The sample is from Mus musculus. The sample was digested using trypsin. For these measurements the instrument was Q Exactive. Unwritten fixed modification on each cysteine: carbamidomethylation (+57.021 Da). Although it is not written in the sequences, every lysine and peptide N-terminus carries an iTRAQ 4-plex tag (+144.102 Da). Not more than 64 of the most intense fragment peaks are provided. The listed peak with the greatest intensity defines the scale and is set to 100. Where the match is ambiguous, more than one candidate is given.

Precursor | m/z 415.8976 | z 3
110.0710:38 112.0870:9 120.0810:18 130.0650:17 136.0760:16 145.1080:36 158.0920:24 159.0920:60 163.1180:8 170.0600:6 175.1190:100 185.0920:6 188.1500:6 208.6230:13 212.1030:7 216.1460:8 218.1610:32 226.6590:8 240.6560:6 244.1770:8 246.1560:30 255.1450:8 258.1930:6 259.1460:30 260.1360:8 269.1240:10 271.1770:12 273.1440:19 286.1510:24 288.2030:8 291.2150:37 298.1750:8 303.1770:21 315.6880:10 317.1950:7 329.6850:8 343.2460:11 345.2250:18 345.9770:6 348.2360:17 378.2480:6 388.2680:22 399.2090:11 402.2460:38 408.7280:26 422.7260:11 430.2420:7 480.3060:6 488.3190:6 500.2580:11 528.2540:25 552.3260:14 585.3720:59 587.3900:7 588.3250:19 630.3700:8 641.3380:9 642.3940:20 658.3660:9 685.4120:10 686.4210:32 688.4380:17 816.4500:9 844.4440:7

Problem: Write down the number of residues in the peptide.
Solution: 8 residues in total.

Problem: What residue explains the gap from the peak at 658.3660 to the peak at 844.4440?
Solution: With a residue mass of 186.0793, tryptophan (W) matches the gap of 186.0780.

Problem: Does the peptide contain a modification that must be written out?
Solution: The answer is no.

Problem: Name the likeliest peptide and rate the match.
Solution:
1) DRELWVQR (0.99)

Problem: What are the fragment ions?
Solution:
ion	m/z
y(1)	175.1190
y(2)	303.1770
y(3)	402.2460
y(4)	588.3250
b(1)	260.1360
b(2)(2+)	208.6230
b(3)(2+)	273.1440
b(4)	658.3660
b(4)(2+)	329.6850
b(5)	844.4440
b(5)(2+)	422.7260
y(1)-NH3	158.0920
y(2)-NH3	286.1510
b(2)-NH3	399.2090
b(3)-NH3	528.2540
b(4)-NH3	641.3380
a(4)	630.3700
a(5)	816.4500
imm. R-NH3	112.0870
imm. W	159.0920
whole tag	145.1080